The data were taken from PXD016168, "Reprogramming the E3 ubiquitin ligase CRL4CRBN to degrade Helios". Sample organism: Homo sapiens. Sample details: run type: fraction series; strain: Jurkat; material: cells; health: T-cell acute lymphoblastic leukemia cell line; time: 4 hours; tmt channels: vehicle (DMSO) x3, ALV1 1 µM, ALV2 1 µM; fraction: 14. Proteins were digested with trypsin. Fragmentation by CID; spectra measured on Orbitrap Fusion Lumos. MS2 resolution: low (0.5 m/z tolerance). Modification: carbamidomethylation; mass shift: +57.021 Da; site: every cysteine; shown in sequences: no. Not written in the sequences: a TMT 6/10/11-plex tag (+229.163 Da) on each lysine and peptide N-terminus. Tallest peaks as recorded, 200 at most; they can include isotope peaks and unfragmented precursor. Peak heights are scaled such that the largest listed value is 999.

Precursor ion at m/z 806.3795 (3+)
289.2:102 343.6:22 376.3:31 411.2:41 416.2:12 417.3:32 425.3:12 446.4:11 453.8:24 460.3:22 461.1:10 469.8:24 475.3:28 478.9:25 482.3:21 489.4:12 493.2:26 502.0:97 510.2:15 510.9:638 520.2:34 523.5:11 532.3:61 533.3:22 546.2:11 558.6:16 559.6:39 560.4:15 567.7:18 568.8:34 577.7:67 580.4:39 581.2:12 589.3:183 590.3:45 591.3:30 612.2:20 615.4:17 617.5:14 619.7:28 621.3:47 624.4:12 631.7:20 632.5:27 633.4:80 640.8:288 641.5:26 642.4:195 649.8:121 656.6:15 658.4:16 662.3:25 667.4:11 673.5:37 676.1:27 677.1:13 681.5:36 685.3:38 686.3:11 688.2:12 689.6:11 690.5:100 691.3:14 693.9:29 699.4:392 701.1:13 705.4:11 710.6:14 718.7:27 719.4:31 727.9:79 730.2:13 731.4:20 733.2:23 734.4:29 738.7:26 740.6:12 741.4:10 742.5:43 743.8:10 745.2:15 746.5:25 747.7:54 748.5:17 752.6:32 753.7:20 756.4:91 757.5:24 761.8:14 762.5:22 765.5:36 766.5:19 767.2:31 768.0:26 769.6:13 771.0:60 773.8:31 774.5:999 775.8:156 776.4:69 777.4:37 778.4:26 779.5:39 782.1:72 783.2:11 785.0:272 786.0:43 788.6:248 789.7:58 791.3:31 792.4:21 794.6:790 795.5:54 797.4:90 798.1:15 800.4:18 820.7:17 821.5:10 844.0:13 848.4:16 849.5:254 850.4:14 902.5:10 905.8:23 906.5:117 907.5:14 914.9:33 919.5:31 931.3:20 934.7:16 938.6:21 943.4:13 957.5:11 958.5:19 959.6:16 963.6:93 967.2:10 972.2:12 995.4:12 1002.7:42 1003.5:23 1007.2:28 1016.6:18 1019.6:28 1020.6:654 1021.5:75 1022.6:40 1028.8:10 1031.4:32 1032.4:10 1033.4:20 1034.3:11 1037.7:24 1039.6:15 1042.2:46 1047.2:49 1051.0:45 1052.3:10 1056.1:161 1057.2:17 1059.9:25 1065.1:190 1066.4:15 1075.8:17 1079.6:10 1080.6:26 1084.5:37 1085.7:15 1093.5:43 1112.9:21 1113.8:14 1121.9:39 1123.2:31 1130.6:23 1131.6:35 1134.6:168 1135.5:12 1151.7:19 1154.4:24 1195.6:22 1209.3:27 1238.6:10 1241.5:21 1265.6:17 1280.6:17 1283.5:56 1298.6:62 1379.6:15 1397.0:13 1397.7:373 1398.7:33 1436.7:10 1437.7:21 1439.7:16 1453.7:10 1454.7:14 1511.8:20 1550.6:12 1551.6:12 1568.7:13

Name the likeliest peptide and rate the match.
SESEM[+15.9949]ETDSGVPQNTGM[+15.9949]K (99%)

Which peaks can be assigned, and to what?
a1 289.2 | y1 376.3 | y7(2+) 510.9 | y9(2+) 589.3 | b10-H2O(2+) 640.8 | b10(2+) 649.8 | b4 662.3 | b11(2+) 699.4 | y6-NH3 906.5 | y6-NH3+i 907.5 | y7 1020.6 | y7+i 1021.5 | y17(2+) 1051.0 | b8 1154.4 | b9 1241.5 | b10 1298.6 | b11 1397.7 | b11+i 1398.7